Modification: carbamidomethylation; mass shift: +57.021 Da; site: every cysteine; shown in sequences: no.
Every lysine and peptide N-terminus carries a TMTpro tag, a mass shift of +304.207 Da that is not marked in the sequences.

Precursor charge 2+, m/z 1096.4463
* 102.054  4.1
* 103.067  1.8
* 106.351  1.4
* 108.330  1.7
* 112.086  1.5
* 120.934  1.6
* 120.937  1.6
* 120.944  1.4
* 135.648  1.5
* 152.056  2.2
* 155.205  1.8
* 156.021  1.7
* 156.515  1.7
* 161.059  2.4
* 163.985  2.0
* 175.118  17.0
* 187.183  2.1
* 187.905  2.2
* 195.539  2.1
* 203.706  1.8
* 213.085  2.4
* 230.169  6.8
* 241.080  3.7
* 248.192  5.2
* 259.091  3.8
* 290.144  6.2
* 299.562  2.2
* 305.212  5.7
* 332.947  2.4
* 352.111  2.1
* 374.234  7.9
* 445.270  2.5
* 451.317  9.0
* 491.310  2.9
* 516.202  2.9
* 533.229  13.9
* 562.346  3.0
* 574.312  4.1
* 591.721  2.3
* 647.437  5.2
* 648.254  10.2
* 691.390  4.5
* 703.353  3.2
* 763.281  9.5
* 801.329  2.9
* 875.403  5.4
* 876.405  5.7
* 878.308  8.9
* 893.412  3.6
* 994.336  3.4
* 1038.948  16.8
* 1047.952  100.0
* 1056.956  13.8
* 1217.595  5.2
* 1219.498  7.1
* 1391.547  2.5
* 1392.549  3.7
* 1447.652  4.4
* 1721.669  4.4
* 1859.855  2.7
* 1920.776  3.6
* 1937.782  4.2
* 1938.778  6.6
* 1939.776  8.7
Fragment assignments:
ion	m/z
y1 +R	175.12
y2 +D	290.14
y4 +NE	533.23
y5 +D	648.25
y6 +D	763.28
y7 +D	878.31
y10 +LLD	1219.50
y12 +GD	1391.55
b4	801.33
y4-NH3	516.20
b2-H3PO4	445.27
b3-H3PO4	574.31
b4-H3PO4	703.35
b6-H3PO4	875.40
immonium E	102.05
immonium R-NH3	112.09
whole tag	305.21
b6-H3PO4 isotope	876.41
y12 isotope	1392.55
Candidate: S[Phospho]AEEGDLLDDDDNEDR (prob. 0.99)
Elemental formula: C77[13C]7H132N21[15N]2O43P
Theoretical neutral mass: 2190.8763 Da
Precursor error: +0.8 ppm
Cleavages seen: 8 of 15
Specificity: one end was not made by the enzyme

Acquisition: The proteins were cleaved with trypsin. Ions fragmented via HCD.